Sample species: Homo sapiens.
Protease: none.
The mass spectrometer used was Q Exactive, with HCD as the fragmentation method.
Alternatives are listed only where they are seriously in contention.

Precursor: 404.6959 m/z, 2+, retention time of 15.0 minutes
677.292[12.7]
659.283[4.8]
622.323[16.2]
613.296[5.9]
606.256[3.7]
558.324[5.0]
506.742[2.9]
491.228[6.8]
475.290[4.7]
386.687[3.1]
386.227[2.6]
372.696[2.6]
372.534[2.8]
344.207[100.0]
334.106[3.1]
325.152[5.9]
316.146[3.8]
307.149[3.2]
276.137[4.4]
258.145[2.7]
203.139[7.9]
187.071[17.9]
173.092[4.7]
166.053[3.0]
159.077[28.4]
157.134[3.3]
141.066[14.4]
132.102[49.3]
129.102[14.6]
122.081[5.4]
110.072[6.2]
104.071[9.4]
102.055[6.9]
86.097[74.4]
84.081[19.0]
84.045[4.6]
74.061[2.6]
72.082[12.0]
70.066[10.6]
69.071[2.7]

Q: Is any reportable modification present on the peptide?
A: Yes. On the peptide: oxidation on M3.

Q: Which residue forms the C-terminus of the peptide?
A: Leucine or isoleucine (L/I)

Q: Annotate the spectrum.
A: y1 +I (132.10), y2 +A (203.14), y5 +KGS (475.29), y6 +M[Oxidation] (622.32), b2 +GE (187.07), b3 +M[Oxidation] (334.11), b6 +KGS (606.26), b7 +A (677.29), y6-64 (558.32), b7-64 (613.30), b7-18 (659.28), a2 (159.08), prec-64^2+ (372.70), internal M[Oxidation]K (276.14), E-18 immonium (84.05), K-17 immonium (84.08), L/I immonium (86.10), E immonium (102.06)

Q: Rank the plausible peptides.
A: GEM[Oxidation]KGSAI
Probability: 0.99

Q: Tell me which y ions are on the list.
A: y1, y2, y5 and y6.

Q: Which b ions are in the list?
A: b2, b3, b6 and b7.

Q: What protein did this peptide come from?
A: Large ribosomal subunit protein uL14 (RPL23, P62829), residues 110 to 117.

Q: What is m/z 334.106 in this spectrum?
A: That's b3 at m/z 334.106, in other words the first 3 residues (GEM), charge 1+.